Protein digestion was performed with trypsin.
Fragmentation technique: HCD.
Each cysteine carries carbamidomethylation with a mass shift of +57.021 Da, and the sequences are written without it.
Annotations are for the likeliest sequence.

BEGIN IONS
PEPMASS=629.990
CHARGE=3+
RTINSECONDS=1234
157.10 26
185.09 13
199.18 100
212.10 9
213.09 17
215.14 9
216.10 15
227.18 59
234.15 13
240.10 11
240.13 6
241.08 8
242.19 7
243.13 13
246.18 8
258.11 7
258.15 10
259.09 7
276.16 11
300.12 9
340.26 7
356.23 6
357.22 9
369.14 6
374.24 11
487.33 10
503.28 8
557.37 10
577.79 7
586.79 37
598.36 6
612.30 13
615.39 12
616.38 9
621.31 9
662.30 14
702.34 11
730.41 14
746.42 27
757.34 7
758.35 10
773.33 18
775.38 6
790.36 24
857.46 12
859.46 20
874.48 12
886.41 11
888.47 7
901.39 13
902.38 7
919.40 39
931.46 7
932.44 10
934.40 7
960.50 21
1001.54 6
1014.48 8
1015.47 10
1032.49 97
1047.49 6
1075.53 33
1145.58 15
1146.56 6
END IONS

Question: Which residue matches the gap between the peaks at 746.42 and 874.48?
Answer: Subtraction gives 128.06, which matches the residue mass of glutamine (Q) (128.06).

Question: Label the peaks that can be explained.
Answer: 246.18 [y(2)], 374.24 [y(3)], 487.33 [y(4)], 615.39 [y(5)], 746.42 [y(6)], 874.48 [y(7)], 242.19 [b(2)], 758.35 [b(6)], 886.41 [b(7)], 1014.48 [b(8)], 356.23 [y(3)-H2O], 357.22 [y(3)-NH3], 598.36 [y(5)-NH3], 857.46 [y(7)-NH3], 621.31 [y(10)-H2O++]

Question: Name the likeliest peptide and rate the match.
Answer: IKEEEEQQQMQIQVK [99%]

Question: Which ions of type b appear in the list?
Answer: b2, b6, b7 and b8.

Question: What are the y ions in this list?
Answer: y2, y3, y4, y5, y6 and y7.

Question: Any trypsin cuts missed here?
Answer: 1 missed, following K2.

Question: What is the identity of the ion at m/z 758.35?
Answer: m/z: 758.35 | Ion: b(6) | Description: the first 6 residues (IKEEEE), charge 1+